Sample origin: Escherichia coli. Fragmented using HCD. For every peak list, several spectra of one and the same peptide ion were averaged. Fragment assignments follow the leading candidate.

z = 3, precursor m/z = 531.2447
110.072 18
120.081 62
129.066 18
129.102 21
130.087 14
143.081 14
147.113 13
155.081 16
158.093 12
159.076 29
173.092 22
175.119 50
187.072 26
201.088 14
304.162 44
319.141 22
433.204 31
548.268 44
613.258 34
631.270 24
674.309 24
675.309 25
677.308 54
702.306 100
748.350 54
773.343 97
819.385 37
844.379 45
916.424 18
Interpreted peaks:
y1 +R	175.119
y2 +E	304.162
y3 +E	433.204
y4 +V(ox)	548.268
y5 +E	677.308
y6 +A	748.350
y7 +A	819.385
b5	631.270
b6 +A	702.306
b7 +A	773.343
b8 +A	844.379
y1-NH3	158.093
b5-H2O	613.258
a6	674.309
AA internal	143.081
SA internal	159.076
AE-CO internal	173.092
AE internal	201.088
What it could be: {"REEESAAAAEV(ox)EER": "firm"}
PTMs: oxidation on V11
Elemental formula: C62H102N20O29
Calculated mass: 1590.7122 Da
Cleavages seen: 9 of 13
Protein: DNA-binding protein H-NS (hns, P0ACF8)
Residues: 41-54
Taxon: Escherichia coli
Order not fixed by the main ion series: R1-S5